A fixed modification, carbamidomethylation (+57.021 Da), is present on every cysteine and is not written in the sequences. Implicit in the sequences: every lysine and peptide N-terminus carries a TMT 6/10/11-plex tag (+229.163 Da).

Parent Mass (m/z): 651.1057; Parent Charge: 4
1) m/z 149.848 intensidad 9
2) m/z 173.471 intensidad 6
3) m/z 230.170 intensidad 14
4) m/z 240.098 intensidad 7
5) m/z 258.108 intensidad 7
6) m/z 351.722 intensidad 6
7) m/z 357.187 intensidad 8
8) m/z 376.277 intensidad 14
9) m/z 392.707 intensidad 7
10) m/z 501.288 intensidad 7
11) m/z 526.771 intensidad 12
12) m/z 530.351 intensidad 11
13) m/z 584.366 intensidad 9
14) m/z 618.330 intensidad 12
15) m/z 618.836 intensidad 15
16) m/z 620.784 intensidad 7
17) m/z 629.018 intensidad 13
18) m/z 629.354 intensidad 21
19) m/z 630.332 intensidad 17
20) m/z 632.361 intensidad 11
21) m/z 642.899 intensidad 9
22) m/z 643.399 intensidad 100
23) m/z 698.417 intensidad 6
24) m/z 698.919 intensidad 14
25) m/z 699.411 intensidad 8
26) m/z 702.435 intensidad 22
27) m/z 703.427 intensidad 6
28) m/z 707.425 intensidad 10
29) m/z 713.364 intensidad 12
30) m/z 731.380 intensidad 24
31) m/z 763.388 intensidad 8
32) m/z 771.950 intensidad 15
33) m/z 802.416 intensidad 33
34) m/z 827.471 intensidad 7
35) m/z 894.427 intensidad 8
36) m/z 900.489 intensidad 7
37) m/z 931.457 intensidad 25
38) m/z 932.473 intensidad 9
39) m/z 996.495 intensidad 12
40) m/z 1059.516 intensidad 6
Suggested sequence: AAEETAEQEQPEKPTQK (high, 99%)
Mods: only the fixed ones
Chemical formula: C103[13C]12H188N25[15N]3O39
Calculated mass: 2600.3902 Da
Mass error: +1.3 ppm
Cleavages seen: 11 of 16
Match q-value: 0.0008
Source protein: Heterokaryon incompatibility domain-containing protein (CHLRE_08g358564v5, A0A2K3DGA6)
Residues: 752-768
Precursor neutral mass: 2600.394 Da
Peak assignments:
643.40 → y7²⁺
802.42 → b6
931.46 → b7
731.38 → b5
702.44 → y4
630.33 → b4
771.95 → y9²⁺
698.92 → y8-NH3²⁺
230.17 → whole tag
376.28 → y1
713.36 → b5-H2O
530.35 → y5²⁺
707.43 → y8²⁺
240.10 → internal EQ-H2O
827.47 → y10-NH3²⁺
501.29 → b3
258.11 → internal EQ
698.42 → y8-H2O²⁺
1059.52 → b8
351.72 → y4²⁺

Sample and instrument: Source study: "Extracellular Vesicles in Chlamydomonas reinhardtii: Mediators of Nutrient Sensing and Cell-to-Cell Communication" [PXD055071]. The sample originates from Chlamydomonas reinhardtii. Sample details: material: extracellular vesicles from culture medium. Digestion of the proteins employed trypsin. These are HCD spectra acquired on Orbitrap Fusion.